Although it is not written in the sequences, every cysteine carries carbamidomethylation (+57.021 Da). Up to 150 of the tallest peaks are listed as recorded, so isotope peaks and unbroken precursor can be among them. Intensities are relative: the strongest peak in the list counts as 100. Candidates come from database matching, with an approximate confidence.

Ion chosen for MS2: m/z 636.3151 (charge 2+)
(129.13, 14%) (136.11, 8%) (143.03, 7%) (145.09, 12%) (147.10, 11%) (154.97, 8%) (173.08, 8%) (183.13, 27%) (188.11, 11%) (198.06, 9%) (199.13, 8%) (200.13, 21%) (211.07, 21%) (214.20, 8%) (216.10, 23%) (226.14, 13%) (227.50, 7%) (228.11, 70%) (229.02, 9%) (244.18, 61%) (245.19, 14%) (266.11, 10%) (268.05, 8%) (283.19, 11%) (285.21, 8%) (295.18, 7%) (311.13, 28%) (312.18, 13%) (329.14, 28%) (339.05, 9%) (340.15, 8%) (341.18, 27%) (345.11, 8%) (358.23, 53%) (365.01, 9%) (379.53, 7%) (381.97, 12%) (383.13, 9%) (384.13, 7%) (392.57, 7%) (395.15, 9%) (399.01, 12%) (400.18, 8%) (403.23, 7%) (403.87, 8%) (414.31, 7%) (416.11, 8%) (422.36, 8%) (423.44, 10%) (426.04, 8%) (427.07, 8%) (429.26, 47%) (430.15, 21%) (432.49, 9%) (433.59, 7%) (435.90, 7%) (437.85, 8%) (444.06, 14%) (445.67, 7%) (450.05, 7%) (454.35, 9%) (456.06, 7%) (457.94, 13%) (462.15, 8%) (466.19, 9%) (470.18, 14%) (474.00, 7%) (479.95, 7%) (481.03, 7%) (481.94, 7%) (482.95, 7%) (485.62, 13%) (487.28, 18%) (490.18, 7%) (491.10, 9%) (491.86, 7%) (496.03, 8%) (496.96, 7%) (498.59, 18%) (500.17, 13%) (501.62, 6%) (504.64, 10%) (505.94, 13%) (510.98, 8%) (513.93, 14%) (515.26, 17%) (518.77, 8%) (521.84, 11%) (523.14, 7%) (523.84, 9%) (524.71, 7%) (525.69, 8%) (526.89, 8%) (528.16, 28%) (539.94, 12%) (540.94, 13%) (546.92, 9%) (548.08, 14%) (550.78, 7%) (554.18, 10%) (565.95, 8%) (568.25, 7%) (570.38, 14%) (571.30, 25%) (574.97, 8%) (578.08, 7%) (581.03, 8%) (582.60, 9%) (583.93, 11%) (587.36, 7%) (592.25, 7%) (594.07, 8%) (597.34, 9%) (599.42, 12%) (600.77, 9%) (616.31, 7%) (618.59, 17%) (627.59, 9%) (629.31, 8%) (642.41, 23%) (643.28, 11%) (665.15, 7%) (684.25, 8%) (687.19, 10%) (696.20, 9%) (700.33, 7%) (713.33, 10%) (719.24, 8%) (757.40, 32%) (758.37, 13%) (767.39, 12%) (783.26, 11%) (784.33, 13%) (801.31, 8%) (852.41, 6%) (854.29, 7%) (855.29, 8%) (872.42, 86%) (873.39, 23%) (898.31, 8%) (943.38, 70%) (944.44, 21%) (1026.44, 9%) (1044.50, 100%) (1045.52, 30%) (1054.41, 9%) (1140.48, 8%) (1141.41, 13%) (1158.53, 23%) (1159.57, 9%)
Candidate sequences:
1. INTADDNVANPK (prob. 99%)
Elemental formula: C52H86N16O21 | Mass error: +0.2 ppm | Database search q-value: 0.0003 | Residues whose order the peaks leave open: N7-V8
Identified fragments:
129.13: y(1)-H2O
147.10: y(1)
200.13: a(2)
211.07: b(2)-NH3
226.14: y(2)-H2O
228.11: b(2)
244.18: y(2)
311.13: b(3)-H2O
329.14: b(3)
341.18: y(3)-NH3
358.23: y(3)
400.18: b(4)
429.26: y(4)
487.28: a(5)
515.26: b(5)
627.59: prec-H2O++
642.41: y(6)
643.28: y(6) M+1
757.40: y(7)
758.37: y(7) M+1
872.42: y(8)
873.39: y(8) M+1
943.38: y(9)
944.44: y(9) M+1
1026.44: y(10)-H2O
1044.50: y(10)
1045.52: y(10) M+1
1158.53: y(11)
1159.57: y(11) M+1

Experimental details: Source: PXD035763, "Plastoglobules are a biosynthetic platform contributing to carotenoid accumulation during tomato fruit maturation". Source species: Solanum lycopersicum. Plastoglobules were isolated from chloroplasts of mature green tomato fruit and chromoplasts of ripe red fruit. Their proteomes were compared to test whether chromoplast plastoglobules act as a carotenoid biosynthesis platform. Two independent biological replicates were analysed per plastid type. Experimental condition: strain: Micro-Tom; material: fruit plastoglobules. The peptides come from proteins digested with trypsin. Spectrometer: Orbitrap Exploris 480. Expect fragment mass errors of up to 0.5 m/z.